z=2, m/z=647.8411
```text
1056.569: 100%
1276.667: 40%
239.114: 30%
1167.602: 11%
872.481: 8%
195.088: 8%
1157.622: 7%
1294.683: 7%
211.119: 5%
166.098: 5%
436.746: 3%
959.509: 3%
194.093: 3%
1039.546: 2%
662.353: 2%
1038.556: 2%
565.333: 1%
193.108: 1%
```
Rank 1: HTPSPLGLETSR
Est. probability: 0.90
Source protein: Centromere-associated protein E-like isoform X1 (LOC113507252, A0A7E5X0I2) | Residues: 2782-2793 | Taxon: Trichoplusia ni | Precursor neutral mass: 1293.668 Da
Peak identities:
  211.12 a2
  239.11 b2
  436.75 y8^2
  565.33 int. PSPLGL
  662.35 y6
  872.48 y8
  959.51 y9
  1038.56 y10-H2O
  1039.55 y10-NH3
  1056.57 y10
  1157.62 y11
  1294.68 precursor

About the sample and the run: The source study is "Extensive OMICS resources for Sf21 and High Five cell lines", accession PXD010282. The study covers Spodoptera frugiperda and Trichoplusia ni. The sample: strain: High Five; material: cells; extract: tryptic peptides, high pH reversed-phase prefractionated; method: MaxQuant Andromeda peak list, HCD FTMS. Protein digestion was performed with trypsin. Where isotope peaks gave a fragment's charge, it was converted to its singly charged m/z.